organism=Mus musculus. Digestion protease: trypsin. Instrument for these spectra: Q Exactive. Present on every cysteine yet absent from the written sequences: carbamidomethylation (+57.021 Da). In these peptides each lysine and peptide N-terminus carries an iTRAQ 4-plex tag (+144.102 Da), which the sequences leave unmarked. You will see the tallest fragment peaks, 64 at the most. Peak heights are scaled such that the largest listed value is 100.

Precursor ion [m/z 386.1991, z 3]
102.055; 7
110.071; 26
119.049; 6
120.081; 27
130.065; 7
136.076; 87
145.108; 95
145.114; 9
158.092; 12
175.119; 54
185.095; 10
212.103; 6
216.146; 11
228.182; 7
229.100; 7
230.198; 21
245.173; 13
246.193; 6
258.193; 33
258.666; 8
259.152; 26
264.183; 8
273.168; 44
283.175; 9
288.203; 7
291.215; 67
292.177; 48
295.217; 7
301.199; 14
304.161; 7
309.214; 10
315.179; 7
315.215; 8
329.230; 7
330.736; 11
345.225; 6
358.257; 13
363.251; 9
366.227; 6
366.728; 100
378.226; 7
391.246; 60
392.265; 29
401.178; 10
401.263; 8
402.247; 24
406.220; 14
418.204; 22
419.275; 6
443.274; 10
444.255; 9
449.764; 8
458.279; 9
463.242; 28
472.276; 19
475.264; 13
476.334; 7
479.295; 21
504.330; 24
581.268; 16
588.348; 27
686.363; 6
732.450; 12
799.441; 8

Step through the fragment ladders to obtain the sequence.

The precursor sits at m/z 386.1991 with charge 3+, so the neutral mass is 1155.575 Da.

y series from the C-terminal end, starting value H2O + H+ (19.018):
y1 175.119: +156.101 = R
y2 304.161: +129.042 = E
y3 418.204: +114.043 = N
y4 581.268: +163.064 = Y
The gap from the last y ion to the whole peptide (MH+) is 575.31, which corresponds to unidentified residues

The b series is read from the N-terminus and starts from a proton (1.007):
b1 259.152: +258.145 = N with the terminal +144.10
b2 406.220: +147.068 = F
b3 463.242: +57.022 = G

b 463.242 plus y 581.268 differs from the neutral mass plus two protons by 113.08 = L/I

Record: peptide NFGLYNER, matched; mass 1155.579 Da, calculated. Caveat: nothing in these steps tells L from I.

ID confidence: 0.99
Annotated peaks:
102.055: immonium E
120.081: immonium F
136.076: immonium Y
145.108: intact tag
158.092: y1-17
175.119: y1
259.152: b1
304.161: y2
378.226: a2
401.178: y3-17
406.220: b2
418.204: y3
463.242: b3
581.268: y4